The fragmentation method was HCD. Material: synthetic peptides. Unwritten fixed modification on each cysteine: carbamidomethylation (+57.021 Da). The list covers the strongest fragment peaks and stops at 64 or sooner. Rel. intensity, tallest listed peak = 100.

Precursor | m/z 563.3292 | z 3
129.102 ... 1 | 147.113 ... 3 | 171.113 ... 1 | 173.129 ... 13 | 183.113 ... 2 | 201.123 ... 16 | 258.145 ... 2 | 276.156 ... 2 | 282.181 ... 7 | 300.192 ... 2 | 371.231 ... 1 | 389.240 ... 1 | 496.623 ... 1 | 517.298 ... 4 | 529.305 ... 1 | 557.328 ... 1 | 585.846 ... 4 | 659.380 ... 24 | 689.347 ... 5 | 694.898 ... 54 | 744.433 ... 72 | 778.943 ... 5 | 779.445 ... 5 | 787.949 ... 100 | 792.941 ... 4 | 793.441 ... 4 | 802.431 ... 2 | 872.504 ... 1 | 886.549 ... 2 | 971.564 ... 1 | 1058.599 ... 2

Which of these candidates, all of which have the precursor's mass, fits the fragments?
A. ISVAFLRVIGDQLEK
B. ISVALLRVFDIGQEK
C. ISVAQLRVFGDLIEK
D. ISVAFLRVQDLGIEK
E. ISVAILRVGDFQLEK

A = ISVAFLRVIGDQLEK.

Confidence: 99%
Fragment annotation: 147.113 [y1]; 276.156 [y2]; 389.240 [y3]; 517.298 [y4]; 689.347 [y6]; 802.431 [y7]; 529.305 [y9^2]; 585.846 [y10^2]; 659.380 [y11^2]; 694.898 [y12^2]; 744.433 [y13^2]; 496.623 [y13^3]; 787.949 [y14^2]; 201.123 [b2]; 300.192 [b3]; 371.231 [b4]; 886.549 [b8]; 129.102 [y1-H2O]; 258.145 [y2-H2O]; 778.943 [y14-H2O^2]; 183.113 [b2-H2O]; 282.181 [b3-H2O]; 173.129 [a2]; 557.328 [precursor-H2O^3]; 171.113 [int VA]; 779.445 [y14-H2O^2+i]